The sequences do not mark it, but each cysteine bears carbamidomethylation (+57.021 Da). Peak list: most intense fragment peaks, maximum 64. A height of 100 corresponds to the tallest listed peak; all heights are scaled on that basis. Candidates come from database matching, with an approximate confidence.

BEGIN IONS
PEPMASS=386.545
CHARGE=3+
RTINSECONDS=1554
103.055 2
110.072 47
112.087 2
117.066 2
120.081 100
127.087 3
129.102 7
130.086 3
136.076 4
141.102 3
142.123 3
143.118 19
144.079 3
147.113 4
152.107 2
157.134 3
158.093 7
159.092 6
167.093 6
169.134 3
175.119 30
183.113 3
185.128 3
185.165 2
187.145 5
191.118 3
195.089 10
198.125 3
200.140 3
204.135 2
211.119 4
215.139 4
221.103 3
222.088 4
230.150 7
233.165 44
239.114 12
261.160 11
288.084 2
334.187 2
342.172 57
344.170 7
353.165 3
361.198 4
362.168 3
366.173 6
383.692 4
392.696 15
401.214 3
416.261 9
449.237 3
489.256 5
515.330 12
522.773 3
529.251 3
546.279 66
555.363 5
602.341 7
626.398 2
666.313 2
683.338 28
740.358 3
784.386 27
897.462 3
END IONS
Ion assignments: 175.119 (y1), 361.198 (y2), 489.256 (y3), 546.279 (y4), 683.338 (y5), 342.172 (y5++), 784.386 (y6), 392.696 (y6++), 897.462 (y7), 449.237 (y7++), 522.773 (y8++), 261.160 (b2), 158.093 (y1-NH3), 344.170 (y2-NH3), 529.251 (y4-NH3), 666.313 (y5-NH3), 383.692 (y6-H2O++), 233.165 (a2), 167.093 (HG-CO internal), 187.145 (LT-CO internal), 195.089 (HG internal), 211.119 (TH-CO internal), 215.139 (LT internal), 221.103 (TH-H2O internal), 239.114 (TH internal), 110.072 (Imm-H), 112.087 (Imm-R-NH3), 120.081 (Imm-F), 159.092 (Imm-W)
Suggested sequence: LFLTHGQWR
Est. probability: 0.99
PTMs: none | Molecular formula: C55H80N16O12 | Theoretical neutral mass: 1156.6142 Da | Cleavages seen: 8 of 8 | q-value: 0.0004 | Observed mass: 1156.613 Da | Order not fixed by the main ion series: none

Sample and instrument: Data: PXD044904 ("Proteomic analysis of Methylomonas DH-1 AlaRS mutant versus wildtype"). Sample from Methylomonas sp. Cell lysate proteins (100 µg) in TEAB reduced with DTT, alkylated with IAA, trypsin-digested, desalted on Oasis HLB; nanoLC on PepMap C18 50 cm, 130 min gradient; Q Exactive Plus positive mode, data-dependent top 12. The sample: strain: DH-1; material: cells; medium: nitrate mineral salts medium with 20% methane. Proteins were subjected to digestion with trypsin. Note that the data were acquired on Q Exactive Plus with HCD fragmentation.